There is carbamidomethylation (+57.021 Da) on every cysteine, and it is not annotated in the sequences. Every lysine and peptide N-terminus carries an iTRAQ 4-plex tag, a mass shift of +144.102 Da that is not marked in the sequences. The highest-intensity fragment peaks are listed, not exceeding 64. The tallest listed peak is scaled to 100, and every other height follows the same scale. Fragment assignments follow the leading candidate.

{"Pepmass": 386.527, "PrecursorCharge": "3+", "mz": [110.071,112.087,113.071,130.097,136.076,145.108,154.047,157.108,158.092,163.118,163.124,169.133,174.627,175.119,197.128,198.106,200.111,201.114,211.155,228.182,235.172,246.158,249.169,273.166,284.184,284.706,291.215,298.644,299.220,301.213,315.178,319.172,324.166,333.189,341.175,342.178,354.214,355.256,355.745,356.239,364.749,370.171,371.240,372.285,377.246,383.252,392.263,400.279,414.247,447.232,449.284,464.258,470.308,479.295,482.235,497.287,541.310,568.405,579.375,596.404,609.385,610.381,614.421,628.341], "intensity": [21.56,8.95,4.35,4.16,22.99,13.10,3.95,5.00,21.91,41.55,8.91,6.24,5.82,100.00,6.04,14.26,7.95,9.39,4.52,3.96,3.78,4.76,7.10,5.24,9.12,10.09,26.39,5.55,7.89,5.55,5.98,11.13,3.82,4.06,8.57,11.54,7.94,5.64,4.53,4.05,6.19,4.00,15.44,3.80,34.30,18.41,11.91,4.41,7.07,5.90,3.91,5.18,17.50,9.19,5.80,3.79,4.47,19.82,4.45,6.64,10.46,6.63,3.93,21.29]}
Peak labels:
175.12,y1 +R
319.17,y3 +GS
482.24,y4 +Y
246.16,b1 +T
333.19,b2 +S
447.23,b3 +N
157.11,y1-18
158.09,y1-17
315.18,b2-18
112.09,R-17 immonium
136.08,Y immonium
145.11,tag ion
Best match: TSNQTYGSR
Assignment confidence: 0.99
Also possible: none in contention
Mods: only the fixed ones
Matched intensity: 30%
Backbone bonds with an ion: 6 of 8
Protein's organism: Mus musculus

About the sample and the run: The sample is from Mus musculus. The sample: material: sperm; itraq mix: Cmtm4 knockout and wild type. The digest was prepared with trypsin. Acquired on Q Exactive.